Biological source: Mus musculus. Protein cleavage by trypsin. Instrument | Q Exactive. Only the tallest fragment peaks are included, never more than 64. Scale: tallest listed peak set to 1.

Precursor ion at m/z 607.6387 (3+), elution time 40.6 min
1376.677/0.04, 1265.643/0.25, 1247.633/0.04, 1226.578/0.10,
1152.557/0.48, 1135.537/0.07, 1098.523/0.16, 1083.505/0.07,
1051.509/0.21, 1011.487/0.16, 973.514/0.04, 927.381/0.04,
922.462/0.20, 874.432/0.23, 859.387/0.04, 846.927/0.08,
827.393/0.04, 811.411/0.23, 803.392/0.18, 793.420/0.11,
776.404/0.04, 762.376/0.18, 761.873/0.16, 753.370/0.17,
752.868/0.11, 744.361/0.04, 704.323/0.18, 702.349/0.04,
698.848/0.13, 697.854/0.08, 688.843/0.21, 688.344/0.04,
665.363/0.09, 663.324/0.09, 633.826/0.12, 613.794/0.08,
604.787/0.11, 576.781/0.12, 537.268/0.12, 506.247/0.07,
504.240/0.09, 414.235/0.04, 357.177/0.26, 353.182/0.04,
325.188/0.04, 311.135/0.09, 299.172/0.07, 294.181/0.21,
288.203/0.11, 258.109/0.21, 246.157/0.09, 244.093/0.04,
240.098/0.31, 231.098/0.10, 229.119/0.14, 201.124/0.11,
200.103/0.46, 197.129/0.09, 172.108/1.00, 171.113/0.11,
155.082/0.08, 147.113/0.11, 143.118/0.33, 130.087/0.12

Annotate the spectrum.
147.113,y1
294.181,y2
537.268,y4
665.363,y5
793.420,y6
922.462,y7
1051.509,y8
1152.557,y9
576.781,y9^2+
1265.643,y10
761.873,y12^2+
811.411,y13^2+
846.927,y14^2+
200.103,b2
299.172,b3
130.087,y1-NH3
1135.537,y9-NH3
1247.633,y10-H2O
1376.677,y11-NH3
688.344,y11-H2O^2+
688.843,y11-NH3^2+
752.868,y12-H2O^2+
633.826,b11-H2O^2+
172.108,a2
143.118,internal AV-CO
171.113,internal AV
201.124,internal VE-CO
229.119,internal VE
231.098,internal TE
240.098,internal EQ-H2O
244.093,internal NE
258.109,internal EQ
357.177,internal VEQ
753.370,y12-H2O^2+ isotope
762.376,y12^2+ isotope

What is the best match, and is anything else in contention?
(cam)-AAVEQLTEEQKNEFK - 85%

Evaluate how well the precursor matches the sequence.
The calculated m/z equals 607.6390; accordingly, the error equals -0.5 ppm.